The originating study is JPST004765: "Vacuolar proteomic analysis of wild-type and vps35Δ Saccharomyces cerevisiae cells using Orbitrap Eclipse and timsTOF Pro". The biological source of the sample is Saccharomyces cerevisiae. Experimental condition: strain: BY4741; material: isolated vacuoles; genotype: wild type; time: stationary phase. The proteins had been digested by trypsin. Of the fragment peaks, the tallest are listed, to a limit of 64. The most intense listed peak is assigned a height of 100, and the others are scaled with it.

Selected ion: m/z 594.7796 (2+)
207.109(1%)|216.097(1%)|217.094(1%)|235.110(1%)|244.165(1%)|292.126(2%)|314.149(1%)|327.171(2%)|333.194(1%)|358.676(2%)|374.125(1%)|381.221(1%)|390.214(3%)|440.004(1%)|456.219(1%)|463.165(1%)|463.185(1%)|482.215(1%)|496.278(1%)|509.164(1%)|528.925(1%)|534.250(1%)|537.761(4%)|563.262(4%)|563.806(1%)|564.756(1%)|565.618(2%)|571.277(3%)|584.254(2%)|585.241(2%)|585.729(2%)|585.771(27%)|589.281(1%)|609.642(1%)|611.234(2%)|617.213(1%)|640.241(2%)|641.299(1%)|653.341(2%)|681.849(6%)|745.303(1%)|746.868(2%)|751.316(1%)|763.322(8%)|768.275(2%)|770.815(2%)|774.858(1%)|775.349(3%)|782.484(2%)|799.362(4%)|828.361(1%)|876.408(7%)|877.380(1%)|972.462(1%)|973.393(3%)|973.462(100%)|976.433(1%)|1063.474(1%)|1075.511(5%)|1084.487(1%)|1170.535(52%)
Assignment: NTPLDEEGWK, probability 99%
Modifications: none; Formula: C52H77N13O19; Theoretical neutral mass: 1187.5459 Da; Cleavages seen: 6 of 9; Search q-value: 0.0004; Species: Saccharomyces cerevisiae; Stretches of unproven order: D5-E7, W9-K10
Labelled peaks: 216.097 [b2] | 333.194 [y2] | 390.214 [y3] | 537.761 [y9++] | 584.254 [internal-PLDEE] | 585.771 [p-H2O++] | 745.303 [y6-H2O] | 763.322 [y6] | 799.362 [b7] | 876.408 [y7] | 973.462 [y8]